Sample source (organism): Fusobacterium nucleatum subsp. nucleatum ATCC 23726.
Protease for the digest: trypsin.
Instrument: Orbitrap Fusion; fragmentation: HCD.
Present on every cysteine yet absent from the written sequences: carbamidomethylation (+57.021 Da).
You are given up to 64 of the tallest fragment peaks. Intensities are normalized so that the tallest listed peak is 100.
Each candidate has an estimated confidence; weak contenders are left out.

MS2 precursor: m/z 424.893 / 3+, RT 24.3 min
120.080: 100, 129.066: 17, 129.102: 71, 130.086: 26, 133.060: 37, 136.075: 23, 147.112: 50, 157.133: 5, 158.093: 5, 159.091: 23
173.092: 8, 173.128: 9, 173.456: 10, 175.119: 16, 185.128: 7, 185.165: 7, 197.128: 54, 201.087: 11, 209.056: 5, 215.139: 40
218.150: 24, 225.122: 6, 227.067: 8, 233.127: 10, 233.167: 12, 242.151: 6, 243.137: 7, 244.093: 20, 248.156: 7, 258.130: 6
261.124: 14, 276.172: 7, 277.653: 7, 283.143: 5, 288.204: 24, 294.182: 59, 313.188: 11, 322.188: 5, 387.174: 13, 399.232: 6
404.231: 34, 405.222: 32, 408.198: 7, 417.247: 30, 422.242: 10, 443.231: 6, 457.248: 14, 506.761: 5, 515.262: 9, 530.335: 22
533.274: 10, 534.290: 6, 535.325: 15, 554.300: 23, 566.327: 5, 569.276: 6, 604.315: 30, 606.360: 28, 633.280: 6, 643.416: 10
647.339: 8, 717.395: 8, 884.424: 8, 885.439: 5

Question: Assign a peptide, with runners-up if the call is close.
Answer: FLKENSPYFK
P(correct): 0.99

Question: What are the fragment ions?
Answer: imm. F (120.080), y_1-18 (129.102), y_1-17 (130.086), imm. Y (136.075), y_1 (147.112), a_2 (233.167), y_2-18 (276.172), y_4^2+ (277.653), y_2 (294.182), y_3 (457.248), y_8^2+ (506.761), y_4 (554.300), y_7 (884.424)

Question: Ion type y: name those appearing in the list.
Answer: y1, y2, y3, y4, y7 and y8.

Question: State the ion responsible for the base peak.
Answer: m/z 120.080 is identified as imm. F, representing the immonium ion of phenylalanine.